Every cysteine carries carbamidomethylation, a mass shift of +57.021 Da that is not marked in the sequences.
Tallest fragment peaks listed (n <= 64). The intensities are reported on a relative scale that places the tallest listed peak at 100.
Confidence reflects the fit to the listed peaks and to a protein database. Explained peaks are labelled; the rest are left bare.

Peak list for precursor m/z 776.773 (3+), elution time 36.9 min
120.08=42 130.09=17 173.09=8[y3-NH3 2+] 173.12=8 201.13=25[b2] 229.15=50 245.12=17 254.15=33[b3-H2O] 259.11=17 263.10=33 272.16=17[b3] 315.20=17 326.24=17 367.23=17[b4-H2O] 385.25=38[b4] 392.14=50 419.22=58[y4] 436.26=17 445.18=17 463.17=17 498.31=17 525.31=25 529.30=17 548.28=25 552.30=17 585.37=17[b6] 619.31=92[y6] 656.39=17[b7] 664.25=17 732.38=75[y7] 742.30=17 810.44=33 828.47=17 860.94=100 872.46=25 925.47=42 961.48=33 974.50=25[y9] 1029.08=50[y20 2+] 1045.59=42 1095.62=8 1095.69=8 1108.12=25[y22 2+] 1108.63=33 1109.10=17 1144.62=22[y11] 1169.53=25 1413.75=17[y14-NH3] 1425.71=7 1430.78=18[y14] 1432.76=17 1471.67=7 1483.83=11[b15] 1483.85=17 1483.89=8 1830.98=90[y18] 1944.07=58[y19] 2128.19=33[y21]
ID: ISALLSALEGKTVAELIAEGNTK - 99%
Modifications: none
Monoisotopic mass: 2327.2948 Da
Share of listed intensity explained: 46%
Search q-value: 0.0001
Residues the ladder does not order: L8-E9, G10-T12, V13-A14, A18-E19, G20-K23

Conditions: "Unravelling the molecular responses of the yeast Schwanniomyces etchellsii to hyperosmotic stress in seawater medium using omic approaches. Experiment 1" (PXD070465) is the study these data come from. Conditions of this sample: organism: Schwanniomyces etchellsii; strain: CECT 11406; material: yeast cells. Peptides were generated by digestion with trypsin. For these measurements the instrument was TripleTOF 6600+.